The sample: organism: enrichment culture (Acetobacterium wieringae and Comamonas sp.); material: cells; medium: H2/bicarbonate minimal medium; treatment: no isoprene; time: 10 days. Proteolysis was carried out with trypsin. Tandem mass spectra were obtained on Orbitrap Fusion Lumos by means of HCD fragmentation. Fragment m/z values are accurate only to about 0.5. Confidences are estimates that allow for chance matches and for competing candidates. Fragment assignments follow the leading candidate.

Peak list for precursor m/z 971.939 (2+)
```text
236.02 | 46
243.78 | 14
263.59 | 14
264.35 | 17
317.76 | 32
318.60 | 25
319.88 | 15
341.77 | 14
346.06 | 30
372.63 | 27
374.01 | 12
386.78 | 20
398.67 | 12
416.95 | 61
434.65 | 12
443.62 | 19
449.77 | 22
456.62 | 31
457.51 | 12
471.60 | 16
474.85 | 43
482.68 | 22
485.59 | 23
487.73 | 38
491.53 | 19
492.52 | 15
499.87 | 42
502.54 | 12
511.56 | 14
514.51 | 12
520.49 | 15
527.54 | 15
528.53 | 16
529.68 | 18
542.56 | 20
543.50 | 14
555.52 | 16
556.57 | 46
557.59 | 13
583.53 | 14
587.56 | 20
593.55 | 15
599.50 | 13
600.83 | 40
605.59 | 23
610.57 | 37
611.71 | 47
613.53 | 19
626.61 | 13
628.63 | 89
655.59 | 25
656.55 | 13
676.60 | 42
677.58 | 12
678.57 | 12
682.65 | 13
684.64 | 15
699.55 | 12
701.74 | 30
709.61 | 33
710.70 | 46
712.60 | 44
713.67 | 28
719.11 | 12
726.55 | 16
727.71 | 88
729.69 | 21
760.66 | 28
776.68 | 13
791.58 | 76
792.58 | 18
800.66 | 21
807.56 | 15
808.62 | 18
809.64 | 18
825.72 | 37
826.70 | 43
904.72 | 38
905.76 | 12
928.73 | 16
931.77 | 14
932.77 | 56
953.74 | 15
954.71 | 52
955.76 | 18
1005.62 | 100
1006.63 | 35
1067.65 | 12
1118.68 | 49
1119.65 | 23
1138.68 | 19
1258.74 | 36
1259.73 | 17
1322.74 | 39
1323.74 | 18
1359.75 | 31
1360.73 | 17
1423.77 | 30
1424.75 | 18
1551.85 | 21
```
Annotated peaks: 434.65 y4 | 491.53 y5 +G | 605.59 y6 +N | 676.60 y7 +A | 791.58 y8 +D | 904.72 y9 +I | 1005.62 y10 +T | 1118.68 y11 +I | 1322.74 y13 +GM(ox) | 1423.77 y14 +T | 712.60 y14^2 | 1551.85 y16 +GA | 776.68 y16^2 | 520.49 b5 | 678.57 b7 +TG | 825.72 b8 +M(ox) | 587.56 y6-H2O | 502.54 b5-H2O | 807.56 b8-H2O | 593.55 a6 | 677.58 y7 iso1 | 792.58 y8 iso1 | 905.76 y9 iso1 | 1006.63 y10 iso1 | 1119.65 y11 iso1 | 1323.74 y13 iso1 | 1424.75 y14 iso1
Putative IDs:
#1 DFEGATGM(ox)ITIDANGDATK 99%
Observed mass: 1941.863 Da
Residues whose order the peaks leave open: D1-E3, G4-A5, D16-K19